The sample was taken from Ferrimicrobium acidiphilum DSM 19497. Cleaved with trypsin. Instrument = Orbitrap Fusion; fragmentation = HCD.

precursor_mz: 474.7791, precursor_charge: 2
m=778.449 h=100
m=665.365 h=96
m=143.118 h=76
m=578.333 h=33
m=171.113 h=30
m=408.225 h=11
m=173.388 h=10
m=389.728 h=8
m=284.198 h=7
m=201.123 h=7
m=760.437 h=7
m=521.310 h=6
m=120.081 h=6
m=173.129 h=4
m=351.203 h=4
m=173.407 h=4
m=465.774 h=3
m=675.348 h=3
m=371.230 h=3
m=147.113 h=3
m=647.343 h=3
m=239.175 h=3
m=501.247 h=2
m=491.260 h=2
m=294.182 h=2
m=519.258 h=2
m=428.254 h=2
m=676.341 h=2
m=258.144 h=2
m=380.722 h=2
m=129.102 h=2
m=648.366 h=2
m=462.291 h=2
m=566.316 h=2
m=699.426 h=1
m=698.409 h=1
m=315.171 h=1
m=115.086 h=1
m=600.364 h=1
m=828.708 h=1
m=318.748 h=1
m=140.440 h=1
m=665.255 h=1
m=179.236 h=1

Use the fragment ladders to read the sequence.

For precursor m/z 474.7791 and charge 2+: neutral mass 947.544 Da.

y ladder, starting at 19.018 for water plus a proton, read from the C-terminus:
y1 147.113: +128.095 = K
y2 294.182: +147.069 = F
y3 351.203: +57.021 = G
y4 408.225: +57.022 = G
y5 521.310: +113.085 = L/I
y6 578.333: +57.023 = G
y7 665.365: +87.032 = S
y8 778.449: +113.084 = L/I
Step from the last y ion to MH+: 170.10 = a gap, perhaps A + V, or G + L/I

b series, N-terminal end first, starting from the mass of a proton (1.007):
b2 171.113: +170.106 = a gap, perhaps A + V, or G + L/I
b3 284.198: +113.085 = L/I
b4 371.230: +87.032 = S
b5 428.254: +57.024 = G

Partial sequence: [170.106 Da]LSGLGGFK. I and L are not distinguished.

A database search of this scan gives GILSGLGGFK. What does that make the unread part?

170.106 = GI (calculated 170.106)
The whole peptide comes to 947.544 Da, against 947.544 measured.

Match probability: 0.99
Ion assignments:
imm(F)	120.081
y(1)-H2O	129.102
a(2)	143.118
y(1)	147.113
b(2)	171.113
internal LS-CO	173.129
internal LS	201.123
internal LSG	258.144
b(3)	284.198
y(2)	294.182
y(3)	351.203
b(4)	371.230
y(8)-H2O++	380.722
y(8)++	389.728
y(4)	408.225
b(5)	428.254
prec-H2O++	465.774
y(5)	521.310
y(6)	578.333
y(7)	665.365
y(8)-H2O	760.437
y(8)	778.449